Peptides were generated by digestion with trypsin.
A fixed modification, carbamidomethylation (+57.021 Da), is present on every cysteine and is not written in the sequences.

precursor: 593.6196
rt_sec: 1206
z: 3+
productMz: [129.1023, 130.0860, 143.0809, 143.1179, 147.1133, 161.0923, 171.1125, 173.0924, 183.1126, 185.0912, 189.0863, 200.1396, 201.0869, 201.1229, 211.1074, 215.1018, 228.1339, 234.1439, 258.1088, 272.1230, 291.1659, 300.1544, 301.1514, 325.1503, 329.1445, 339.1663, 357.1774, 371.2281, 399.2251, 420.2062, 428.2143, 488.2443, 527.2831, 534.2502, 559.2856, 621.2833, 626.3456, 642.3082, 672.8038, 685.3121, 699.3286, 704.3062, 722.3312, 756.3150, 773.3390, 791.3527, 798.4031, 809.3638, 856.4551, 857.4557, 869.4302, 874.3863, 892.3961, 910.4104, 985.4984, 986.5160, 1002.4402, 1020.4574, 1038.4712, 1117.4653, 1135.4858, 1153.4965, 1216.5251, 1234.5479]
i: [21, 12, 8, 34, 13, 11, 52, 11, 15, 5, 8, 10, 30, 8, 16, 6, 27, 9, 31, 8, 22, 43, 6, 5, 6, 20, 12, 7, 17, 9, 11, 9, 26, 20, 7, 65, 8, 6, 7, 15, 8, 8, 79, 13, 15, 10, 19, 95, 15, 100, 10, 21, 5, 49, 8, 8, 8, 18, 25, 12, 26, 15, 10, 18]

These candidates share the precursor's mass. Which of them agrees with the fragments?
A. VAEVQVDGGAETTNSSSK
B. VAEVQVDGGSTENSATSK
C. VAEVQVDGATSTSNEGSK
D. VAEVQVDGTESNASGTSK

C
In terms of matched b and y ions, the counts are 11 for A, 10 for B, 18 for C and 10 for D.

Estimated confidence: 99%
Fragment annotation: y1-H2O at 129.1023 | y1-NH3 at 130.0860 | a2 at 143.1179 | y1 at 147.1133 | internal-TS-CO at 161.0923 | b2 at 171.1125 | internal-AT at 173.0924 | internal-TS at 189.0863 | internal-VQ-CO at 200.1396 | internal-AE at 201.0869 | internal-VD at 215.1018 | internal-VQ at 228.1339 | y2 at 234.1439 | internal-VDG at 272.1230 | y3 at 291.1659 | b3 at 300.1544 | internal-EVQ-H2O at 339.1663 | internal-EVQ at 357.1774 | a4 at 371.2281 | b4 at 399.2251 | y4 at 420.2062 | internal-AEVQ at 428.2143 | b5 at 527.2831 | y5 at 534.2502 | y6 at 621.2833 | b6 at 626.3456 | y7 at 722.3312 | y8-H2O at 791.3527 | b8 at 798.4031 | y8 at 809.3638 | b9 at 869.4302 | y9-H2O at 892.3961 | y9 at 910.4104 | y11-H2O at 1020.4574 | y11 at 1038.4712 | y12-H2O at 1135.4858 | y12 at 1153.4965 | y13-H2O at 1234.5479